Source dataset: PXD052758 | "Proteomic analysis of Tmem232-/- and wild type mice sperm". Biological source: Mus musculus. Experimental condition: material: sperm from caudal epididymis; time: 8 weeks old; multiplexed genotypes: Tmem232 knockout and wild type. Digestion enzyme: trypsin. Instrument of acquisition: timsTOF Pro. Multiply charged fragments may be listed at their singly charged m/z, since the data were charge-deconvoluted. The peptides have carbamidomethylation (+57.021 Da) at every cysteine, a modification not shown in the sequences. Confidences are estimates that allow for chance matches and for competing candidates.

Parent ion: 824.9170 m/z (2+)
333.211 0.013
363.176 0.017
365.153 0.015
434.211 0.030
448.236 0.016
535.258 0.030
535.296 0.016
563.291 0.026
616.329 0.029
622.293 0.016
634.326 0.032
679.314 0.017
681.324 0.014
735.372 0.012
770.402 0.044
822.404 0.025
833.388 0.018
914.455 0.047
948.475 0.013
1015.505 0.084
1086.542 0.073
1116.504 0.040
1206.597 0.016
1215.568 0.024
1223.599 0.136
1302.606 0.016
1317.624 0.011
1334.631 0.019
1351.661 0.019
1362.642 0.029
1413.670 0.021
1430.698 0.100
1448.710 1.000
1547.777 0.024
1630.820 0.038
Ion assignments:
333.211 y3
363.176 int(PQH)
434.211 int(PQHA)
448.236 y4
535.258 y12-NH3++
535.296 a5
563.291 b5
616.329 y6
622.293 int(PQHATS)
634.326 b6
735.372 b7
770.402 y8
822.404 b8
914.455 y10
1015.505 y11
1086.542 y12
1223.599 y13
1334.631 y14-NH3
1351.661 y14
1430.698 y15-H2O
1448.710 y15
1547.777 y16
Match: TVPQHATSGPGPADVSK
P(correct): 99%
Alternative assignments: none close
Calculated monoisotopic mass: 1647.8216 Da
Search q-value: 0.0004
Protein match: Filamin-A (Flna, Q8BTM8)
Protein positions: 2543-2559
Precursor neutral mass: 1647.819 Da
Peptide ends: one end was not made by the enzyme
Residues the ladder does not order: P10-G11, P12-A13, V15-K17